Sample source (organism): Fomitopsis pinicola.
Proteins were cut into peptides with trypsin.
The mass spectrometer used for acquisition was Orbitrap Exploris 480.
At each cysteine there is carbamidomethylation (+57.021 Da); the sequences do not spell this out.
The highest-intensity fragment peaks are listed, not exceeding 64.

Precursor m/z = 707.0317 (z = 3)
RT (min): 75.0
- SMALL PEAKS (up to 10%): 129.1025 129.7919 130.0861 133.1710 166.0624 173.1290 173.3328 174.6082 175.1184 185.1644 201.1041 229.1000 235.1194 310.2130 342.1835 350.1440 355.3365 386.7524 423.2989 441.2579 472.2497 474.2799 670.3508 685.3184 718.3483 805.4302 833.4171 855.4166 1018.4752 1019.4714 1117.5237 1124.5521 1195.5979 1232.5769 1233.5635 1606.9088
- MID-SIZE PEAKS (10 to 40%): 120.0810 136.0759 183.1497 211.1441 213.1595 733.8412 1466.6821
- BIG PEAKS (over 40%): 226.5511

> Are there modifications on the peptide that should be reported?
No, nothing to report.

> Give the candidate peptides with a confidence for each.
MPLVLVPHDVYHEDWIR
Match probability: 0.99

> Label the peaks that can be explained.
imm(Y) (136.0759), y1 (175.1184), a2 (201.1041), b2 (229.1000), int PLV (310.2130), b3 (342.1835), int PHD (350.1440), int PLVL (423.2989), b4 (441.2579), y3 (474.2799), y10++ (685.3184), y5 (718.3483), y11++ (733.8412), y6 (855.4166), y7 (1018.4752), y7 iso1 (1019.4714), y8 (1117.5237), y9 (1232.5769), y11 (1466.6821)

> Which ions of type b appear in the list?
b2, b3 and b4.

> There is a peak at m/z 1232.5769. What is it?
m/z 1232.5769 is due to y9, that is, the last 9 residues (DVYHEDWIR), charge 1+.